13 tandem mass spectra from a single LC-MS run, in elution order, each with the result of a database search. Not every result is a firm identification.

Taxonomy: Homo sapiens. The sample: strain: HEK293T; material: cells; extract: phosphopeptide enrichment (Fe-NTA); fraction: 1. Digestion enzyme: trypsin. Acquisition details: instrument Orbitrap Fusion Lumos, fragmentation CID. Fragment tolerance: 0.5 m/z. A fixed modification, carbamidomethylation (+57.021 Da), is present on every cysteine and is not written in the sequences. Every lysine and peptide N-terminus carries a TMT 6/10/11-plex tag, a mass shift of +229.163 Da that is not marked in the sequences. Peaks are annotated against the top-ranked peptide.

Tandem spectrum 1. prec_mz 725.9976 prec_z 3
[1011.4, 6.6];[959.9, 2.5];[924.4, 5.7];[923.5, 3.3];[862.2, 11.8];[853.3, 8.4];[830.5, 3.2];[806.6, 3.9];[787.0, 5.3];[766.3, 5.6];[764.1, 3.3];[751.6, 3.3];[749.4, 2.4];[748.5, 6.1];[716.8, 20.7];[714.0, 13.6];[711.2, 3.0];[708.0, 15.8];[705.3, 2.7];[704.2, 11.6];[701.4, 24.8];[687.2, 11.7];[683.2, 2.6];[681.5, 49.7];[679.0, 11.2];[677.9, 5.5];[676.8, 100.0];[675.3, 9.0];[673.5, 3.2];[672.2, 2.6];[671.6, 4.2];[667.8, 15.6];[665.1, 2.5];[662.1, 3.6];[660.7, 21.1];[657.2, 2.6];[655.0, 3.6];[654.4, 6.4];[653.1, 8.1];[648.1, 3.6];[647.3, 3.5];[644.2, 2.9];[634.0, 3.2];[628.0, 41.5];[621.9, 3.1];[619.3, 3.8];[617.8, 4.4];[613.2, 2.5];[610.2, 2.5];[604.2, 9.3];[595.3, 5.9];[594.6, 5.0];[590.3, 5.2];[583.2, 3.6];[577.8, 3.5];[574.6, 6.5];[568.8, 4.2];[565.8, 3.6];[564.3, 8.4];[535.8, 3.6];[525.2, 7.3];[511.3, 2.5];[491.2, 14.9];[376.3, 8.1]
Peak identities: y1 (376.3), y3 (564.3), b10-H3PO4^2+ (577.8), b9^2+ (583.2), b11-H3PO4^2+ (613.2), b11-H2O^2+ (653.1), b6-H3PO4 (704.2), b6-H3PO4 M+1 (705.3), y5 (766.3), y6 (853.3), y7 (924.4), y8 (1011.4)
Sequence: GSSSSS(+79.97)PEHSASSDSTK
How sure: 0.35
Next best: GS(+79.97)SSSSPEHSASSDSTK (confidence 0.20); GSS(+79.97)SSSPEHSASSDSTK (confidence 0.10); GSSS(+79.97)SSPEHSASSDSTK (confidence 0.10)

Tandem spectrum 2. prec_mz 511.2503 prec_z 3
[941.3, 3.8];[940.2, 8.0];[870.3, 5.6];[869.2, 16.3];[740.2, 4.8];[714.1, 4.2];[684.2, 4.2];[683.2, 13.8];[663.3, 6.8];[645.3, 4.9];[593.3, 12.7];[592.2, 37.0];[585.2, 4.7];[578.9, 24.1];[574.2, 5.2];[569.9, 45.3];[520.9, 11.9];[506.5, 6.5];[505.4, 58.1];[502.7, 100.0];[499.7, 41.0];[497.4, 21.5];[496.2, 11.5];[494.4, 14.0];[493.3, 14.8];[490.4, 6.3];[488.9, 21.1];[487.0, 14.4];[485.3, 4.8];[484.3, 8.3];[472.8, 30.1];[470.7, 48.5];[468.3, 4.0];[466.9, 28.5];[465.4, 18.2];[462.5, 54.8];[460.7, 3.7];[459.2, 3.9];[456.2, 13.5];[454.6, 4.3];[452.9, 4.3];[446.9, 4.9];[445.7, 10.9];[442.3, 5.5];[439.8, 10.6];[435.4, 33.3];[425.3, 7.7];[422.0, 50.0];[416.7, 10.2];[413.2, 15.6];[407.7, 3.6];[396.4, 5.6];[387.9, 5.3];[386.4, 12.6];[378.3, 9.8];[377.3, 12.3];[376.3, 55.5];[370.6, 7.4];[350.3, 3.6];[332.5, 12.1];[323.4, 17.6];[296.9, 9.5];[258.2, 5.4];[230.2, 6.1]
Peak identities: b6^2+ (370.6), y1 (376.3), y1 M+1 (377.3), b7-H3PO4^2+ (386.4), y6^2+ (425.3), b7^2+ (435.4), y7^2+ (460.7), b9-H3PO4^2+ (465.4), b8^2+ (470.7), b10-H2O^2+ (569.9), b10^2+ or y9-H2O^2+ (578.9), b5-H3PO4 (585.2), y3 (592.2), y3 M+1 (593.3), y4-H2O (645.3), y4 (663.3), b5 (683.2), b5 M+1 (684.2), b6 (740.2), b7 (869.2), b7 M+1 (870.3), b8 (940.2), b8 M+1 (941.3)
Sequence: GASS(+79.97)AGEASEK
How sure: 0.60
Next best: GAS(+79.97)SAGEASEK (confidence 0.35)

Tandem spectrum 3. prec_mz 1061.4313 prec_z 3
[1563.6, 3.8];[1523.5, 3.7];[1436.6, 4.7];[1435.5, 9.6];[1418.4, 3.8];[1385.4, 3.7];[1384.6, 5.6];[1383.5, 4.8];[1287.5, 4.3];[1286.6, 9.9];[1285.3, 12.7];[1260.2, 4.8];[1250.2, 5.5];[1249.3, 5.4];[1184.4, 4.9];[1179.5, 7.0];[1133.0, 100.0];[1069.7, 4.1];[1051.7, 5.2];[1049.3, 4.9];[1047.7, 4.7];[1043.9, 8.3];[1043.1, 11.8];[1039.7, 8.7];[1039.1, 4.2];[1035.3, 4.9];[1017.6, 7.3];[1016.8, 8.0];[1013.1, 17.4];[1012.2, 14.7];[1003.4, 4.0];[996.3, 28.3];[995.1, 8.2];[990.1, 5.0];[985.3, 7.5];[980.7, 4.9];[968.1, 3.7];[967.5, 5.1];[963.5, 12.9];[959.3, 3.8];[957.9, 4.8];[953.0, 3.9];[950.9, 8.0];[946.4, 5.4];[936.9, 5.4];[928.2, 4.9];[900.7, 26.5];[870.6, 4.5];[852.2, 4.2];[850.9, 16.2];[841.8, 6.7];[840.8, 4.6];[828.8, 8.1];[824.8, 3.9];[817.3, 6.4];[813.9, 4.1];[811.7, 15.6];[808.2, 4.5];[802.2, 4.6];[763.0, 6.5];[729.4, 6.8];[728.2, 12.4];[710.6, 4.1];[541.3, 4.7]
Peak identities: y6 (728.2), y6 M+1 (729.4), b5 (817.3), b13^2+ (850.9), b14^2+ (900.7), b6 (946.4), b15^2+ (950.9), y17^2+ (967.5), b7 (1047.7), b17^2+ (1051.7), y11-H3PO4 (1184.4), y12 (1383.5), y13-H3PO4 (1384.6), b11 (1435.5), b11 M+1 (1436.6), b12 (1563.6)
Sequence: DQSEQETSDADQHVTSNAS(+79.97)DSESSYR
How sure: 0.30
Next best: DQSEQETSDADQHVTSNASDSES(+79.97)SYR (confidence 0.15); DQSEQETSDADQHVTSNASDSESS(+79.97)YR (confidence 0.15); DQSEQETSDADQHVTSNASDS(+79.97)ESSYR (confidence 0.15)

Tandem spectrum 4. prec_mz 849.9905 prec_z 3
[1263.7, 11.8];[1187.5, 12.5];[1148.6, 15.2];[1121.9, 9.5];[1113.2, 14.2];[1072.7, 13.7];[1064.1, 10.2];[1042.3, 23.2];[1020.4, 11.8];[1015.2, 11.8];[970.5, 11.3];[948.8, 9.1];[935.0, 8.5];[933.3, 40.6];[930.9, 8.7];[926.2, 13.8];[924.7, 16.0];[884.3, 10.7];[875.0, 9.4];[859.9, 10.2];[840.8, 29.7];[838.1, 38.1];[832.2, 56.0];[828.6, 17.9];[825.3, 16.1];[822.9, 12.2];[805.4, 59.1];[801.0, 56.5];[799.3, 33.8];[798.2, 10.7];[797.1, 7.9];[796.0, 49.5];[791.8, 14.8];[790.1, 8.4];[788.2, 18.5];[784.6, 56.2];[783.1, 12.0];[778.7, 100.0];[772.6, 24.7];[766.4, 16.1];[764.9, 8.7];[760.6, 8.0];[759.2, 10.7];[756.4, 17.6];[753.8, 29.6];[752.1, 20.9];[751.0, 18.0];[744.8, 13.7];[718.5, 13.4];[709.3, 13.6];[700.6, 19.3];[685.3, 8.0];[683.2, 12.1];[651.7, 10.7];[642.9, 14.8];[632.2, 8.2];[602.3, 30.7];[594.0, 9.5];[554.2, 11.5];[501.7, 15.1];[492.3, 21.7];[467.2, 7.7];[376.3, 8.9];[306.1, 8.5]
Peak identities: y2 (306.1), b7^2+ (467.2), y4 (492.3), b4 (602.3), b10^2+ (632.2), y12-H3PO4^2+ or b11-H2O^2+ (651.7), b5-H2O (685.3), y12^2+ (700.6), b12-H2O^2+ (709.3), b12^2+ (718.5), b13^2+ (753.8), y13^2+ (764.9), y6 (788.2), y14-H2O^2+ (799.3), b15-H3PO4^2+ or b6 (832.2), b7 (933.3), y9-H3PO4 (1015.2), b8 (1020.4), y8 (1042.3), y9 (1113.2), b19^2+ (1121.9), b9 (1148.6), b20^2+ or y11-H3PO4 (1187.5), b10 (1263.7)
Sequence: EVGSTETSQDGDASS(+79.97)S(+79.97)EGEMR
How sure: 0.60
Next best: EVGSTETSQDGDAS(+79.97)SS(+79.97)EGEMR (confidence 0.25); EVGSTETSQDGDAS(+79.97)S(+79.97)SEGEMR (confidence 0.15)

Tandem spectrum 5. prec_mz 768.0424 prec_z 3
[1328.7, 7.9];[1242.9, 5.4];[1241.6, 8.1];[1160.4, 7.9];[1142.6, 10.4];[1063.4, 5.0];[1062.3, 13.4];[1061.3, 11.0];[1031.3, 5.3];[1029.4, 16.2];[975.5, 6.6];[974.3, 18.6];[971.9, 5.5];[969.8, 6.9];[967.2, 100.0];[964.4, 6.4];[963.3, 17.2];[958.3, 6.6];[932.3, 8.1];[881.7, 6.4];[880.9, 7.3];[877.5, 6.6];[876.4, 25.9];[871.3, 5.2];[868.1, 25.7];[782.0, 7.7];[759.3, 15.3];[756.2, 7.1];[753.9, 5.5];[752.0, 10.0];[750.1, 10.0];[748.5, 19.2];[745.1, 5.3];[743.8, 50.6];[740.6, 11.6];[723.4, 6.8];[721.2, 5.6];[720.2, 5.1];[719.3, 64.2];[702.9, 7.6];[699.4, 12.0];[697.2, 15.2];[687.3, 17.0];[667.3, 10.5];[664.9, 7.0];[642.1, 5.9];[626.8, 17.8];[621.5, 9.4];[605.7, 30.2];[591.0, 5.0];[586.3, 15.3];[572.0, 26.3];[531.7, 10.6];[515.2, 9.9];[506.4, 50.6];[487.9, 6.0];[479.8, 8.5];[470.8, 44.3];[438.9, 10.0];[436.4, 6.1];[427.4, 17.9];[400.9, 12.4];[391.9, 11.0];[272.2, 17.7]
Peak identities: y2 (272.2), b5^2+ (400.9), y3 or y8-H3PO4^2+ (438.9), b7^2+ (479.8), y8^2+ (487.9), y9^2+ or y10-H3PO4^2+ (531.7), b9^2+ or y10-H2O^2+ (572.0), b3 (586.3), b10^2+ (621.5), y6-H3PO4 (642.1), b11^2+ (664.9), y13-H3PO4^2+ (667.3), b4 (699.4), y14-H3PO4^2+ (702.9), y14^2+ (752.0), b13^2+ (782.0), b15^2+ (868.1), b6 (871.3), y8-H3PO4 (876.4), y8-H3PO4 M+1 (877.5), b16^2+ (932.3), b17-H3PO4^2+ (967.2), y8 (974.3), b8 (1029.4), y9 (1061.3), b9 (1142.6), y10 (1160.4), b10 (1241.6), b11 (1328.7)
Sequence: MPQLTASAIVSPHGDES(+79.97)PR
How sure: 0.99
Calculated mass: 2301.1027 Da | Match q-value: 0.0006

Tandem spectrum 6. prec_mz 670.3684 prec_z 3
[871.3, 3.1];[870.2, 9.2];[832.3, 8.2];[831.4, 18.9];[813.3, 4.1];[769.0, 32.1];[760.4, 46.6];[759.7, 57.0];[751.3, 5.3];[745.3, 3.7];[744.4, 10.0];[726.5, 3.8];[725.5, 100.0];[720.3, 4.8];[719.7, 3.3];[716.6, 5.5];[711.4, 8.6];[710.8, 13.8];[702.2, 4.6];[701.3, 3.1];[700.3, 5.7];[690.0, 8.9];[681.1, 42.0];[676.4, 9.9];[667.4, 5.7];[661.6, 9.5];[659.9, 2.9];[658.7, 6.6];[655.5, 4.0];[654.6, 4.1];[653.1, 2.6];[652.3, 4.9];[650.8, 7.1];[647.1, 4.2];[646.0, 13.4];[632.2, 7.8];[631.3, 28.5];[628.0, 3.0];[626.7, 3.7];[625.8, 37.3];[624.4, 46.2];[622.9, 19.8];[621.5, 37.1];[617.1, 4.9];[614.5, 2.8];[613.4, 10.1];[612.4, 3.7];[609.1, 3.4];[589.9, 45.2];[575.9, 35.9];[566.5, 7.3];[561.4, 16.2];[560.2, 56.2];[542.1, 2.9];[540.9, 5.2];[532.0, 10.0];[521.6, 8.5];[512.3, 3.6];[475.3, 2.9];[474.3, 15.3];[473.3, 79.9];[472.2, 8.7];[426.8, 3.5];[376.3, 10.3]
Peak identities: y1 (376.3), y2 (473.3), y2 M+1 (474.3), y8^2+ (521.6), b8-H3PO4^2+ (540.9), y3 (560.2), y3 M+1 (561.4), b8^2+ (589.9), b9-H2O^2+ (624.4), y4 (631.3), y4 M+1 (632.2), b11-H3PO4^2+ (676.4), b10^2+ (690.0), b4 (700.3), b4 M+1 (701.3), b11^2+ (725.5), y5 (744.4), y5 M+1 (745.3), b12^2+ (769.0), y6 (831.4), y6 M+1 (832.3)
Sequence: HYGITS(+79.97)PISLASPK
How sure: 0.85
Next best: HYGIT(+79.97)SPISLASPK (confidence 0.10)
Calculated mass: 2008.0800 Da | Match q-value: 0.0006

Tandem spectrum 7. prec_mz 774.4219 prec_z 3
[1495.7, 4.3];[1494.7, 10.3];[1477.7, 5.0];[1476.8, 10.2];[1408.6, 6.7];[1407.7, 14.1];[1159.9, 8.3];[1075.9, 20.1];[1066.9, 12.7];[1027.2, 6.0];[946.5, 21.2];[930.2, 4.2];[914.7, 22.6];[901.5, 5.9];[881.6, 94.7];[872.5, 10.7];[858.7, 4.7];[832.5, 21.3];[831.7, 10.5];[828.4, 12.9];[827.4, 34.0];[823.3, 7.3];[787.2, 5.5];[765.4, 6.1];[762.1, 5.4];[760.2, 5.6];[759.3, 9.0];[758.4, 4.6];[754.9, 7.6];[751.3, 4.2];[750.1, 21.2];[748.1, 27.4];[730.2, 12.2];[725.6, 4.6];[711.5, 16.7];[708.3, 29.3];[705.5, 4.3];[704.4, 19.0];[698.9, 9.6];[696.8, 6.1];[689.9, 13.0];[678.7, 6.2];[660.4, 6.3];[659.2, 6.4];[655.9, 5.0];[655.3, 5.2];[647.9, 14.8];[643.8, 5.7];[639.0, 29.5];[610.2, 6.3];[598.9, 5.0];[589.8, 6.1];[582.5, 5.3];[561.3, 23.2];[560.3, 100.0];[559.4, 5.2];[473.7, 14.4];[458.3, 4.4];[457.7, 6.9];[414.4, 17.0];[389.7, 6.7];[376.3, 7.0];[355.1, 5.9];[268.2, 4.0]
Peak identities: y1 (376.3), y6^2+ (414.4), y7^2+ (457.7), y3 (560.3), y3 M+1 (561.3), b11-H3PO4^2+ (598.9), b11-H2O^2+ (639.0), b11^2+ (647.9), b12-H3PO4^2+ (655.3), y4 (659.2), b13-H3PO4^2+ (698.9), b12^2+ or y12-H3PO4^2+ (704.4), y5 (730.2), b13^2+ (748.1), b6 (759.3), b6 M+1 (760.2), y6 (827.4), y6 M+1 (828.4), y14^2+ or b15^2+ (831.7), b16-H2O^2+ (872.5), b16^2+ (881.6), y7 (914.7), b12 (1407.7), b12 M+1 (1408.6), b13 (1494.7), b13 M+1 (1495.7)
Sequence: GGTSQVGS(+79.97)PTLLSPAVPSK
How sure: 0.90
Next best: GGTSQVGSPT(+79.97)LLSPAVPSK (confidence 0.05)
Calculated mass: 2320.2445 Da | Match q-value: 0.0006

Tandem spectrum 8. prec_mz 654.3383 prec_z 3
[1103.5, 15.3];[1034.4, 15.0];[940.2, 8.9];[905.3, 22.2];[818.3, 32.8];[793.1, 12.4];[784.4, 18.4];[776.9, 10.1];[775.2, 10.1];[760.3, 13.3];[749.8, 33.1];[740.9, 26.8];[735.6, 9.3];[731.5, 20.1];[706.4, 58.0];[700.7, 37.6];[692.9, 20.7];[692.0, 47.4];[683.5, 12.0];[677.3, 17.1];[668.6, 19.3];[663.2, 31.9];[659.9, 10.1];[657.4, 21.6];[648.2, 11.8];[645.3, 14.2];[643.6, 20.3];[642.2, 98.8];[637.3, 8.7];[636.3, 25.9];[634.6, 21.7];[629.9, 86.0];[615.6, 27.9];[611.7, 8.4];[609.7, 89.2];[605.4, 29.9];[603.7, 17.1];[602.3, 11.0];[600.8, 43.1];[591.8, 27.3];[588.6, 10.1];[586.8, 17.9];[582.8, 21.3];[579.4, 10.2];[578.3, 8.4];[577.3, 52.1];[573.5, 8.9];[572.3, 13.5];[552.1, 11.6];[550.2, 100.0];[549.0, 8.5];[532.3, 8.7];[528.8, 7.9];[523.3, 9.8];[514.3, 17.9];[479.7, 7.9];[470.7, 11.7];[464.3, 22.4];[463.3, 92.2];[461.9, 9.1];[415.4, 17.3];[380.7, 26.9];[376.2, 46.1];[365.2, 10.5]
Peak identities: y1 (376.2), y2 (463.3), y2 M+1 (464.3), y7-H3PO4^2+ (479.7), y8-H3PO4^2+ (523.3), y7^2+ (528.8), y3 (550.2), b9-H3PO4^2+ (552.1), y8^2+ (572.3), b3 (577.3), b3 M+1 (578.3), b10-H3PO4^2+ or b9^2+ (600.8), y9^2+ (615.6), y4-H2O (645.3), b11-H3PO4^2+ (657.4), y4 (663.2), b12-H3PO4^2+ (700.7), b11^2+ (706.4), b5 (731.5), b12^2+ (749.8), y5 (760.3), b6 (818.3), b7 (905.3), b8 (1034.4), b9-H3PO4 (1103.5)
Sequence: ISFPGSSES(+79.97)PLSSK
How sure: 0.99
Calculated mass: 1959.9960 Da | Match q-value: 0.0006

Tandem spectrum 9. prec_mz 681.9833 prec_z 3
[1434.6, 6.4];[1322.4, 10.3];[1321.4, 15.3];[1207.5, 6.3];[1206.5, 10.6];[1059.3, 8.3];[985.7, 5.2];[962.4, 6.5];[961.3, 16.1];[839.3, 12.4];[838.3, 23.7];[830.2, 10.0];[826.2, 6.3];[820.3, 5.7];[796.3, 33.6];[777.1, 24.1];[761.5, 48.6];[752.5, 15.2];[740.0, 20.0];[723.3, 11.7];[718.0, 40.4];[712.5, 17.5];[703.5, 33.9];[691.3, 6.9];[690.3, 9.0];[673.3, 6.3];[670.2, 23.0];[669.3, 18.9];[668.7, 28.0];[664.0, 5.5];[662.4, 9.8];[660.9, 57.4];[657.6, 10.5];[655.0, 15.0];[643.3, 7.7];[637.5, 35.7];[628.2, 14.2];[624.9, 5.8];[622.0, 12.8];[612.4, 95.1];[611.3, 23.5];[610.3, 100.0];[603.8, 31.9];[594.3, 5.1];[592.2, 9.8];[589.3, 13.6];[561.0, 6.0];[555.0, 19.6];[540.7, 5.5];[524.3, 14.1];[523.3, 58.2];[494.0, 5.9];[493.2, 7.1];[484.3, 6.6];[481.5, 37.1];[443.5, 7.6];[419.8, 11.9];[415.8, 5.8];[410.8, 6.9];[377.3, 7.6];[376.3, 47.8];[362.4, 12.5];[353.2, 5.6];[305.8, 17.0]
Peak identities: y3^2+ (305.8), y4^2+ (362.4), y1 (376.3), y1 M+1 (377.3), b6-H3PO4^2+ (415.8), y5^2+ (419.8), b7-H3PO4^2+ (481.5), y6-H2O^2+ (484.3), y6^2+ (493.2), y2 (523.3), y2 M+1 (524.3), b8-H3PO4^2+ (555.0), b3 (589.3), y3-H2O (592.2), b8^2+ (603.8), y3 (610.3), y3 M+1 (611.3), b9-H3PO4^2+ (612.4), b9^2+ (660.9), b10-H3PO4^2+ or y9-H2O^2+ (668.7), b4-NH3 (673.3), b4 (690.3), b11-H3PO4^2+ (712.5), b10^2+ (718.0), y4 (723.3), b11-H2O^2+ (752.5), b11^2+ or b5 (761.5), y5-H2O (820.3), b6-H3PO4 (830.2), y5 (838.3), y5 M+1 (839.3), b7-H3PO4 (961.3), b7-H3PO4 M+1 (962.4), y6 (985.7), b7 (1059.3), b8 (1206.5), b8 M+1 (1207.5), b9 (1321.4), b9 M+1 (1322.4), b10 (1434.6)
Sequence: NNMTAS(+79.97)MFDLSM(+15.99)K
How sure: 0.90
Next best: NNMT(+79.97)ASMFDLSM(+15.99)K (confidence 0.05)
Calculated mass: 2042.9282 Da | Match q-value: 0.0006

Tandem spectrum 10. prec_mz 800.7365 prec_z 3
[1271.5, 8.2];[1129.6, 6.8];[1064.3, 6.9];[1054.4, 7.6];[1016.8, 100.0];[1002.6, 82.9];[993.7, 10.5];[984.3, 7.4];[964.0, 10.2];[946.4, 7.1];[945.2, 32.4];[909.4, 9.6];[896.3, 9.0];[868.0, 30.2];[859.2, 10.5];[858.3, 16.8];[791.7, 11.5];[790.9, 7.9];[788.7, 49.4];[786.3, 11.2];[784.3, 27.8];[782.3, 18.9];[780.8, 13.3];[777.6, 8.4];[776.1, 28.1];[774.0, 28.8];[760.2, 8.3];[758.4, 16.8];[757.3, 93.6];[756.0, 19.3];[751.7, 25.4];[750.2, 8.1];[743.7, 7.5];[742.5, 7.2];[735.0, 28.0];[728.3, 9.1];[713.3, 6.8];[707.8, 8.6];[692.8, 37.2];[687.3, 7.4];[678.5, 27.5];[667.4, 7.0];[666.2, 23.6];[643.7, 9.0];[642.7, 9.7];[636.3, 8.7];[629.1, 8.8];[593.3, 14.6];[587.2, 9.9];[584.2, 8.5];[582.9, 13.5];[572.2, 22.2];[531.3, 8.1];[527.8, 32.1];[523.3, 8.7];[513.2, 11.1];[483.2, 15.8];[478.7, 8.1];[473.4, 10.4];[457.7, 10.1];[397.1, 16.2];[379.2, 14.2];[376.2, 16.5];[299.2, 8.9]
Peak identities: y1 (376.2), y4^2+ (379.2), b1 (397.1), y6^2+ (473.4), y2 (513.2), b9-H3PO4^2+ or a3 (523.3), b9^2+ (572.2), b10-H3PO4^2+ (587.2), b10^2+ or y16^3+ (636.3), b4 (666.2), b4 M+1 (667.4), b11^2+ (692.8), b12^2+ (728.3), y12^2+ (743.7), y4 (757.3), y4 M+1 (758.4), y5 (858.3), y5 M+1 (859.2), y14^2+ (868.0), b6-H2O (896.3), y6 (945.2), y6 M+1 (946.4), b17-H3PO4^2+ (964.0), b7-NH3 (984.3), y17^2+ (1002.6), y7 (1016.8), b8-H2O (1054.4), y8 (1129.6), b10 (1271.5)
Sequence: S(+79.97)PGDFTSAAQLASTPFHK
How sure: 0.99
Calculated mass: 2399.1928 Da | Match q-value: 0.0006

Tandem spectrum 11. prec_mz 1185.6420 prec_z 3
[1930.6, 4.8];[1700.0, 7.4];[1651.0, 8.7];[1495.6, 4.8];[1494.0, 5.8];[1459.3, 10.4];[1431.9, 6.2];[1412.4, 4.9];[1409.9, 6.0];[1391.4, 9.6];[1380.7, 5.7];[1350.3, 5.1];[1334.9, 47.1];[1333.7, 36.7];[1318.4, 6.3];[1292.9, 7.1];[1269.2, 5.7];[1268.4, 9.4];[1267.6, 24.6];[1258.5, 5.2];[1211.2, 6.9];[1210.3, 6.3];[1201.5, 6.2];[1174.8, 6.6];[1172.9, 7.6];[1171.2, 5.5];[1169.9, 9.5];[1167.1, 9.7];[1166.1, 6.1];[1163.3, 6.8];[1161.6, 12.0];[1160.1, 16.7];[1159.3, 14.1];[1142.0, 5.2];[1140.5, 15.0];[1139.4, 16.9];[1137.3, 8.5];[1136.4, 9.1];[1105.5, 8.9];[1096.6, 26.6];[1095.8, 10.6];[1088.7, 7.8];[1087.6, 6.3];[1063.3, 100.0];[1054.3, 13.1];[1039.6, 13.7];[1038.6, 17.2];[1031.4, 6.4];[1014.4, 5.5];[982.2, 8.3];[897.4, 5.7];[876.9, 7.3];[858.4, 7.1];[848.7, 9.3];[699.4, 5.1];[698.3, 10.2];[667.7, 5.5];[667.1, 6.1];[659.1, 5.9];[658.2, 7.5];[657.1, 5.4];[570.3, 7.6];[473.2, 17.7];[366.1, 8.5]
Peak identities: y2 (473.2), y9^2+ (570.3), y4 (698.3), y4 M+1 (699.4), b15-H3PO4^2+ (848.7), b16-H3PO4^2+ (876.9), b18-H3PO4^2+ (982.2), b8 (1038.6), b8 M+1 (1039.6), b19^2+ (1087.6), b20-H3PO4^2+ (1095.8), y9 (1139.4), y9 M+1 (1140.5), b22-H3PO4^2+ (1160.1), y22-H3PO4^2+ (1161.6), b21^2+ (1172.9), y22-H2O^2+ (1201.5), y11 (1267.6), y11 M+1 (1268.4), b24^2+ (1292.9), b11-H3PO4 (1333.7), b27-H3PO4^2+ (1380.7)
Sequence: GLLAQGLRPES(+79.97)PPPAGPLLNGAPAGESPQPK
How sure: 0.90
Calculated mass: 3553.9064 Da | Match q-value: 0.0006

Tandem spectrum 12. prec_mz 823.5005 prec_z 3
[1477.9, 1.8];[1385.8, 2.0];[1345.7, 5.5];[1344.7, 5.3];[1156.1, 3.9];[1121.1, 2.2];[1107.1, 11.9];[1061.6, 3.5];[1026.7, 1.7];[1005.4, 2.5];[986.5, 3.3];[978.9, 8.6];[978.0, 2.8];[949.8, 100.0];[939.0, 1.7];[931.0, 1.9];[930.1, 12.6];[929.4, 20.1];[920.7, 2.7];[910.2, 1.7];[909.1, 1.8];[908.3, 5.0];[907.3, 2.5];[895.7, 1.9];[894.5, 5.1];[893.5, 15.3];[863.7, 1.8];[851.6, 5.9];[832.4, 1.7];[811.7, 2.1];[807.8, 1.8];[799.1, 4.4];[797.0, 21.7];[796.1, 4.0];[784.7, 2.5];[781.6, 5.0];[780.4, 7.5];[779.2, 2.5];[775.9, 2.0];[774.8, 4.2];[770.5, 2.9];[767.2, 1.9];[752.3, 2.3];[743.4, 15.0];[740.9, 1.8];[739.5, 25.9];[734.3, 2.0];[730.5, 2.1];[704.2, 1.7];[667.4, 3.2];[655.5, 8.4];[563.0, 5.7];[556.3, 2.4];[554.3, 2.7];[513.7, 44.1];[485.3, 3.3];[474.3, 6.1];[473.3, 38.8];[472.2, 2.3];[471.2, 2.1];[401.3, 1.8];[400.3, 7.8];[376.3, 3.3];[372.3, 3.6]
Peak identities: a2 (372.3), y1 (376.3), b2 (400.3), b2 M+1 (401.3), y2 (473.3), y2 M+1 (474.3), a3 (485.3), y5-H3PO4^2+ (513.7), y3-H3PO4 (556.3), y5^2+ (563.0), y8-H3PO4^2+ (655.5), b5 (667.4), y10-H3PO4^2+ (739.5), b6 (780.4), y11-H3PO4^2+ (796.1), b13^2+ (851.6), b7 (893.5), b7 M+1 (894.5), b14^2+ (908.3), y14-H3PO4^2+ (929.4), y13^2+ (930.1), b15-H3PO4^2+ (949.8), y14^2+ (978.9), y5-H3PO4 (1026.7), b9 (1061.6), b12 (1344.7), b12 M+1 (1345.7), y10-H3PO4 (1477.9)
Sequence: GLLPGLLPAPADKLT(+79.97)PK
How sure: 0.99
Calculated mass: 2467.4788 Da | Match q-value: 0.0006

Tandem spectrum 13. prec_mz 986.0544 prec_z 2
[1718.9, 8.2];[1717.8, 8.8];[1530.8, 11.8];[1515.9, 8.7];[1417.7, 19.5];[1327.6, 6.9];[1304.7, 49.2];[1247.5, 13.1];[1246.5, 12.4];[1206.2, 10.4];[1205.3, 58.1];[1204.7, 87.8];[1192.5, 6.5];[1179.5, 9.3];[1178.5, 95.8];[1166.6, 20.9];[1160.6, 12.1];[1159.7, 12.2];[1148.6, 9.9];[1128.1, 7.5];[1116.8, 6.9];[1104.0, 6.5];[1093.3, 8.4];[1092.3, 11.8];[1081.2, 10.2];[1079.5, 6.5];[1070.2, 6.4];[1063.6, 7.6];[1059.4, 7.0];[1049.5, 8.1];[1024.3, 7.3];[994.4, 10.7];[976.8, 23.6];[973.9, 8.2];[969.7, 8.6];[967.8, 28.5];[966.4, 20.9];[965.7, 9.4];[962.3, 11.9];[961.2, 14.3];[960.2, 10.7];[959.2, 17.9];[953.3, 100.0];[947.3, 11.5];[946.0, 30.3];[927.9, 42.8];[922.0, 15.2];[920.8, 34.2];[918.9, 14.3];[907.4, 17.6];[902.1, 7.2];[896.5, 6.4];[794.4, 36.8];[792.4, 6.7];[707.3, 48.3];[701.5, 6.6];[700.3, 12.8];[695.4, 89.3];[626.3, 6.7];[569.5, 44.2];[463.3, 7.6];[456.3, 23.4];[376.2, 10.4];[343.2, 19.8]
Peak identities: b1 (343.2), y1 (376.2), b2 (456.3), y2 (463.3), b3 (569.5), b4 (626.3), b5-H3PO4 (695.4), y4 (707.3), b6-H3PO4 (792.4), y5 (794.4), y6 (907.4), b8-H3PO4 (966.4), precursor-H2O^2+ (976.8), y7 (994.4), y8-H2O (1063.6), b9-H3PO4 (1079.5), b10-H3PO4 (1166.6), y9 (1178.5), y9 M+1 (1179.5), y10-H3PO4 (1247.5), y11-H3PO4 (1304.7), y10-H2O (1327.6), y12-H3PO4 (1417.7), y13-H3PO4 (1530.8)
Sequence: LLLGS(+79.97)PSSLSPFSK
How sure: 0.98
Calculated mass: 1970.0895 Da | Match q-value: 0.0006